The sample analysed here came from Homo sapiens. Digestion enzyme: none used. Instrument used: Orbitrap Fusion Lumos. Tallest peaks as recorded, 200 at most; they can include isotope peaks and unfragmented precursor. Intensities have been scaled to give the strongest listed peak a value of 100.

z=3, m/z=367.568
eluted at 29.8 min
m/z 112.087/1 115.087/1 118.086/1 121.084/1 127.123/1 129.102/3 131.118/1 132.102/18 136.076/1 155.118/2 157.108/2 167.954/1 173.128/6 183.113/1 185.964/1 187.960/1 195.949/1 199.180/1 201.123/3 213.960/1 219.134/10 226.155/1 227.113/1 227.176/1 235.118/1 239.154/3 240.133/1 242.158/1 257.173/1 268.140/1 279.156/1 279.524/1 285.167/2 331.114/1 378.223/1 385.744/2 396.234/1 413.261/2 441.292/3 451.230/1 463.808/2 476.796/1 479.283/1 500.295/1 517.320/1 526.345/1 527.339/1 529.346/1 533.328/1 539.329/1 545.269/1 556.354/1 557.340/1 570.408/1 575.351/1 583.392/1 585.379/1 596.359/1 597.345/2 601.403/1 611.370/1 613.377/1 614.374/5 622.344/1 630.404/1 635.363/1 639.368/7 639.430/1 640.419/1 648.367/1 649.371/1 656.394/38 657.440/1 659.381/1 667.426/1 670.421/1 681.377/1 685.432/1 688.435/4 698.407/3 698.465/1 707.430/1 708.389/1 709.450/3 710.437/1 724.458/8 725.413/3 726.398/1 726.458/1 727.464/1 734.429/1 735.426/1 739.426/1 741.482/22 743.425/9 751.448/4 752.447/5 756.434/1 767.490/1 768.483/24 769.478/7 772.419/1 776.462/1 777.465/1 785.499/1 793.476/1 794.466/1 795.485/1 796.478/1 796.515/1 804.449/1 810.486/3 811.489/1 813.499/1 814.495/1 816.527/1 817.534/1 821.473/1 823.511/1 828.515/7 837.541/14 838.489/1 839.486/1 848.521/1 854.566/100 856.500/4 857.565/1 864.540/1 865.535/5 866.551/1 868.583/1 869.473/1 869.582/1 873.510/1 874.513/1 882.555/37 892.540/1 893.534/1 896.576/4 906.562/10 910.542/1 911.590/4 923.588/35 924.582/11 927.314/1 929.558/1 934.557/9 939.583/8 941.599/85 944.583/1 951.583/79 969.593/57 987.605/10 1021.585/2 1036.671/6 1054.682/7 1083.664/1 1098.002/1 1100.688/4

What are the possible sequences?
RQKSRILSL
Conf.: confident

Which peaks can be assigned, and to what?
imm R-NH3 = 112.087 | y1 = 132.102 | y2-H2O = 201.123 | y2 = 219.134 | a2 = 257.173 | b2-NH3 = 268.140 | b2 = 285.167 | b3-NH3 = 396.234 | b3 = 413.261 | b4 = 500.295 | y5-H2O = 583.392 | y5 = 601.403 | b5-NH3 = 639.368 | b5 = 656.394 | y6-H2O = 670.421 | y6 = 688.435 | b6-NH3 = 752.447 | y7 = 816.527 | y7 iso1 = 817.534 | a7 = 854.566 | b7-NH3 = 865.535 | b7 = 882.555 | a8 = 941.599 | y8 = 944.583 | b8-H2O = 951.583 | b8 = 969.593 | prec = 1100.688

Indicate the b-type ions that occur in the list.
b2, b3, b4, b5, b7 and b8.

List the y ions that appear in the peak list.
y1, y2, y5, y6, y7 and y8.